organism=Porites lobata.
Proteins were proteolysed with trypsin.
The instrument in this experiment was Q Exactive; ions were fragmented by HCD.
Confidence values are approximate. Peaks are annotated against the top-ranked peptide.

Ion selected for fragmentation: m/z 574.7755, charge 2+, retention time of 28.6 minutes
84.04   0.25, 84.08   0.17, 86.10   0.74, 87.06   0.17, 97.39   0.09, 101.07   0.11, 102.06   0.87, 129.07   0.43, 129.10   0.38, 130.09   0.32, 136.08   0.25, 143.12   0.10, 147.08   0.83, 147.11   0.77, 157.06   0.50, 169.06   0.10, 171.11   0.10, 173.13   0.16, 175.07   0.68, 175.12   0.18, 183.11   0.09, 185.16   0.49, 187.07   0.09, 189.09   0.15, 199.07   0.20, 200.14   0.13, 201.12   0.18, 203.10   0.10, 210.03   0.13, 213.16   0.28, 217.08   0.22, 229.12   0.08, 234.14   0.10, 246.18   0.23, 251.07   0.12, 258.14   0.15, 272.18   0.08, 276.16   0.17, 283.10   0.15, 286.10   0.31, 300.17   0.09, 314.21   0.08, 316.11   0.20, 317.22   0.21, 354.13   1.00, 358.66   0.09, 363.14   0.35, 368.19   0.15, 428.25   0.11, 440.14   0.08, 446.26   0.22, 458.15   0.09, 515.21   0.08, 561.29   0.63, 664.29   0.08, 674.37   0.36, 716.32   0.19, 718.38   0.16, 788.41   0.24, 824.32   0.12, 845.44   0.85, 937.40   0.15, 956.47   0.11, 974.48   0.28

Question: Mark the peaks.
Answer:
147.11,y1 +K
246.18,y2 +V
317.22,y3 +A
446.26,y4 +E
561.29,y5 +D
674.37,y6 +I
788.41,y7 +N
845.44,y8 +G
974.48,y9 +E
175.07,b2 +SS
129.10,y1-H2O
130.09,y1-NH3
428.25,y4-H2O
956.47,y9-H2O
157.06,b2-H2O
286.10,b3-H2O
458.15,b5-NH3
147.08,a2
143.12,int(AV-CO)
169.06,int(EG-H2O)
171.11,int(AV)
187.07,int(EG)
189.09,int(SE-CO)
199.07,int(SE-H2O)
201.12,int(ID-CO)
217.08,int(SE)
229.12,int(ID)
316.11,int(DEA)
84.04,imm(E-H2O)
84.08,imm(K-NH3)
86.10,imm(L/I)
87.06,imm(N)
102.06,imm(E)

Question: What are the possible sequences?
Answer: SSEGNIDEAVK - 99%

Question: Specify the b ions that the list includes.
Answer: b2.

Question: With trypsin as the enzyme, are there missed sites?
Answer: It has none.

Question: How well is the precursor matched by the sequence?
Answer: From the calculated m/z, 574.7751, an error of +0.7 ppm follows.